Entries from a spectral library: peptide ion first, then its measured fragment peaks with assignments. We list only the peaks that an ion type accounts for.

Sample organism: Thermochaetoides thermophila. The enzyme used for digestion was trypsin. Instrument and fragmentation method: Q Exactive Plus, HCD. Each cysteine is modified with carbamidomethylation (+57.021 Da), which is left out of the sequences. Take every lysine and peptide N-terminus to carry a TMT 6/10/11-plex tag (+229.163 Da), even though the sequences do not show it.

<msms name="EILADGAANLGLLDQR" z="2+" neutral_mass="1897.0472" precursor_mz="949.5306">
<mz>175.119 230.170 285.169 286.150 303.177 331.217 359.212 401.175 418.203 444.301 472.295 514.262 531.289 557.386 585.380 656.417 701.393 771.443 814.478 828.466 871.506 899.501 911.495 928.522 940.526 941.024 970.538 999.554 1070.595 1084.582 1127.615 1197.667 1242.641 1254.686 1313.679 1367.780 1426.764 1539.848 1595.887</mz>
<I>11 24 3 8 100 12 45 3 4 13 35 3 2 3 29 16 7 52 4 10 3 16 3 13 8 16 12 6 3 11 50 8 13 7 17 4 13 6 6</I>
<assignment>"y(1)" "intact tag" "y(2)-H2O" "y(2)-NH3" "y(2)" "a(1)" "b(1)" "y(3)-NH3" "y(3)" "a(2)" "b(2)" "y(4)-NH3" "y(4)" "a(3)" "b(3)" "b(4)" "y(6)" "b(5)" "y(7)" "b(6)" "a(7)" "b(7)" "y(8)-NH3" "y(8)" "p-H2O 2+" "p-NH3 2+" "b(8)" "y(9)" "y(10)" "b(9)" "y(11)" "b(10)" "y(12)" "b(11)" "y(13)" "b(12)" "y(14)" "y(15)" "b(14)"</assignment>
</msms>
Confidence: secure, 99%